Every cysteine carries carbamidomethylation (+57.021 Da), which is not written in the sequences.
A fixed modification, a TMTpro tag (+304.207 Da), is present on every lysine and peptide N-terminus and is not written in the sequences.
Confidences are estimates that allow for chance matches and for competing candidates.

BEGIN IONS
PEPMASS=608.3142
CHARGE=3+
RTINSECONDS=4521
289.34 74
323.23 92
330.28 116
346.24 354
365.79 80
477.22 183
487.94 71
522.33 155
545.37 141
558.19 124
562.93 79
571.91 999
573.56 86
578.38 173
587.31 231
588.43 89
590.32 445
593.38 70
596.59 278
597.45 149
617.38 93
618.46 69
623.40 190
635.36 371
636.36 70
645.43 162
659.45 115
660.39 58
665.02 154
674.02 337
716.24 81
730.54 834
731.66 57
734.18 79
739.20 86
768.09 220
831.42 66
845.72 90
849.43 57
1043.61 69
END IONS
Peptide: GILAADES(fo)VGTMGNR (probable, 90%)
Modified residues: formylation on S8
Calculated monoisotopic mass: 1821.9216 Da
Mass error: -0.4 ppm
Intensity explained: 53%
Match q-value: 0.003
Measured neutral mass: 1821.921 Da
Residues whose order the peaks leave open: G1-A4, D6-E7, N14-R15
Peak identities: y2+ 289.34; b4++ 330.28; y3+ 346.24; b5++ 365.79; y4+ 477.22; b7++ 487.94; b8++ 545.37; y5+ 578.38; y6-H2O+ 617.38; b10++ 623.40; y6+ 635.36; y6+ isotope 636.36; b4+ 659.45; b4+ isotope 660.39; b11-H2O++ 665.02; b11++ 674.02; b5+ 730.54; b5+ isotope 731.66; b13++ 768.09; y8-H2O+ 831.42; y8+ 849.43

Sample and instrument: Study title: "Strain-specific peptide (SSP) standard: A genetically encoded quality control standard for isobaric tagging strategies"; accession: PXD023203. The sample is from Mus musculus. The proteins underwent trypsin digestion. Spectra were acquired by CID fragmentation; the instrument was Orbitrap Eclipse. Low-resolution MS/MS; allow 0.5 m/z on fragment masses.